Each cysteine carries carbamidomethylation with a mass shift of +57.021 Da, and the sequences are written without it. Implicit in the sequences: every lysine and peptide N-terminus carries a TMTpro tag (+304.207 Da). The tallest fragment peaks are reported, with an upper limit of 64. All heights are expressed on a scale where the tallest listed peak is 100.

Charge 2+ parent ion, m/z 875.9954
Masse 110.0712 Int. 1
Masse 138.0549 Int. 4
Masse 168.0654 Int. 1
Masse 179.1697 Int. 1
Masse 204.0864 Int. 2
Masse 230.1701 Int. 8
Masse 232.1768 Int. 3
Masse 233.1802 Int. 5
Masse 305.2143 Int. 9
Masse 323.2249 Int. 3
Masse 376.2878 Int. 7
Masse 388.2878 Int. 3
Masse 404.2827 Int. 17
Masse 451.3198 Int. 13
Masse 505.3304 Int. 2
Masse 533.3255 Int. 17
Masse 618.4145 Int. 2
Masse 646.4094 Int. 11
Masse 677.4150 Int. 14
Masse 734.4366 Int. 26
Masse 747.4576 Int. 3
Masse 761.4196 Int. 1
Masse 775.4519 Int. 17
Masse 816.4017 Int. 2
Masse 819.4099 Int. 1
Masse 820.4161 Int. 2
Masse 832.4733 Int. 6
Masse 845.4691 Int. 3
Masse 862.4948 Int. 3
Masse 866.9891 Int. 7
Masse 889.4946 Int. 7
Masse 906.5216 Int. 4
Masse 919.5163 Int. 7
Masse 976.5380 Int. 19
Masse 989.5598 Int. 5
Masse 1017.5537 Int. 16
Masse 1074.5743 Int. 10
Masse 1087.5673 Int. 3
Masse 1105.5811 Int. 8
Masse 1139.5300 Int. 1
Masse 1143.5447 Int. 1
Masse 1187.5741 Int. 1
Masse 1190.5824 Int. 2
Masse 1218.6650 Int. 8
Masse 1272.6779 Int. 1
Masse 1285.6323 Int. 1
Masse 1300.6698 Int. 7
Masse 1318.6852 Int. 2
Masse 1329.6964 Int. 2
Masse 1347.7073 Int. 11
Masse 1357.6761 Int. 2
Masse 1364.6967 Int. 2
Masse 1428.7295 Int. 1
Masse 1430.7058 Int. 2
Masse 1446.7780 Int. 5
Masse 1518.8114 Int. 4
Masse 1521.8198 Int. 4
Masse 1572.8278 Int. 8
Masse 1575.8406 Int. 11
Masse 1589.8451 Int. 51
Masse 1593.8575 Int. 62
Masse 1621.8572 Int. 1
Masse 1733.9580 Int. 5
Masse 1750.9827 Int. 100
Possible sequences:
1. VELEGGQGPEK [0.99]
Modifications: only the fixed ones | Calculated mass: 1749.9758 Da | Bonds covered: 9 of 10 | From protein: Integrin alpha-7 (Itga7, Q63258) | Protein positions: 880-890 | Organism: Rattus norvegicus | Measured neutral mass: 1749.976 Da | Order not shown by the fragments: P9-E10
Ions assigned: cleaved tag (305.2143); a1 (376.2878); b1 (404.2827); y1 (451.3198); a2 (505.3304); b2 (533.3255); a3 (618.4145); b3 (646.4094); y3 (677.4150); y4 (734.4366); a4 (747.4576); b4 (775.4519); b5 (832.4733); y5-NH3 (845.4691); y5 (862.4948); precursor-H2O++ (866.9891); b6 (889.4946); y6 (919.5163); y7 (976.5380); a7 (989.5598); b7 (1017.5537); b8 (1074.5743); y8-H2O (1087.5673); y8 (1105.5811); y9 (1218.6650); a10 (1272.6779); b10 (1300.6698); y10-H2O (1329.6964); y10 (1347.7073); precursor (1750.9827)

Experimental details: Sample: Rattus norvegicus. The sample: material: hippocampus; time: aged (70 weeks old at start); tmt mix: ethanol gavage and water gavage rats; fraction: 18. Digestion: trypsin. MS/MS acquired on Q Exactive HF.